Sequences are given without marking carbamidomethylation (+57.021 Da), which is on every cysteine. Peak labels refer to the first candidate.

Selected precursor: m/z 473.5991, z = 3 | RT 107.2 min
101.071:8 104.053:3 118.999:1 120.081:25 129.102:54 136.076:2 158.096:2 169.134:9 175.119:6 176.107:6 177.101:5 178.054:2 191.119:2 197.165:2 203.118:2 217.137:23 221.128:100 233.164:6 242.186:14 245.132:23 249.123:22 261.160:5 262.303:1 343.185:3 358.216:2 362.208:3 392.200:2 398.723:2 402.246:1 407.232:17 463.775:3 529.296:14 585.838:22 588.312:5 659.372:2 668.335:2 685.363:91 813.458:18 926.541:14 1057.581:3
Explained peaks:
221.13 a2+
685.36 y6+
120.08 F immonium
217.14 LM-CO internal
245.13 LM internal
585.84 y10++
249.12 b2+
813.46 y7+
407.23 y7++
926.54 y8+
529.30 y9++
242.19 IK internal
101.07 Q immonium
233.16 FL-CO internal
175.12 y1+
588.31 y5+
261.16 FL internal
343.19 y6++
463.78 y8++
362.21 b3+
1057.58 y9+
104.05 M immonium
392.20 FLM internal
398.72 y7-NH3++
358.22 LMI internal
668.34 y6-NH3+
659.37 y11++
402.25 y3+
Peptide: TFLMIKPDAVQR (secure)
Mods: none; Calculated monoisotopic mass: 1417.7752 Da; Precursor mass error: +0.2 ppm; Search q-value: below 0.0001; Order not shown by the fragments: D8-A9, V10-Q11

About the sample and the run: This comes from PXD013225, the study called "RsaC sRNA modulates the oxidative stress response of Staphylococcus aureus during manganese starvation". The sample under study is from Staphylococcus aureus. The study examines how the atypical small RNA RsaC of Staphylococcus aureus controls the oxidative stress response, manganese import and nutritional immunity. Label-free proteomics compared cytoplasmic proteins of tested strains grown for 6 h in BHI or in manganese-depleted (chelex-treated) BHI with or without added MnCl2. Cytoplasmic protein extracts from cells grown 6 h, trypsin digestion, label-free spectral count nanoLC-MS/MS (TripleTOF 5600 or Q Exactive), in triplicate. The sample: material: cytoplasmic proteins; method: label-free nanoLC-MS/MS. Protein cleavage by trypsin.